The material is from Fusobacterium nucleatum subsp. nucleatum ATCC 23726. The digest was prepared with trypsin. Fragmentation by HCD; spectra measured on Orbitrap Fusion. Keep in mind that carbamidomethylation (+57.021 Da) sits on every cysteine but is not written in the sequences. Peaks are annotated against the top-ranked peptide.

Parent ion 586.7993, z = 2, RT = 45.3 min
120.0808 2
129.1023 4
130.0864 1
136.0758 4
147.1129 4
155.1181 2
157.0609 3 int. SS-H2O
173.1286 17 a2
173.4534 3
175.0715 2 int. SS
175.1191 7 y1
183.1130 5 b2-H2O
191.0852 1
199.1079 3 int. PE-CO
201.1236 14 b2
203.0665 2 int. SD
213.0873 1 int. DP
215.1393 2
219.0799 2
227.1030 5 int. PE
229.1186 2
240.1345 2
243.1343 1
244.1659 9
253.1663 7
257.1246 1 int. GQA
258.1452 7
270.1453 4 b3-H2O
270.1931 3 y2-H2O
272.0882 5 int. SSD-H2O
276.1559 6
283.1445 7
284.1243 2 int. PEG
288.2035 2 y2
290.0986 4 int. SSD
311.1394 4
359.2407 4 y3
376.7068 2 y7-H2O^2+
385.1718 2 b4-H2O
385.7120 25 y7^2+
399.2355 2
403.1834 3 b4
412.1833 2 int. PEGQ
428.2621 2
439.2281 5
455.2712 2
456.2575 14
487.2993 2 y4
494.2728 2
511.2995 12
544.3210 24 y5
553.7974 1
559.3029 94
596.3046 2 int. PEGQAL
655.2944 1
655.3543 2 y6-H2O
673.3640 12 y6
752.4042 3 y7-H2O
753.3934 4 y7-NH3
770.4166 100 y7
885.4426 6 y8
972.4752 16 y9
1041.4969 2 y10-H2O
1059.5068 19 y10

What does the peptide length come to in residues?
A total of 11 residues.

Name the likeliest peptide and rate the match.
ISSDPEGQALR
Estimated probability: 99%
Could also be: nothing close

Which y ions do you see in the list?
y1, y2, y3, y4, y5, y6, y7, y8, y9 and y10.

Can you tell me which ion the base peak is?
m/z 770.4166 is due to y7, that is, the last 7 residues (PEGQALR), charge 1+.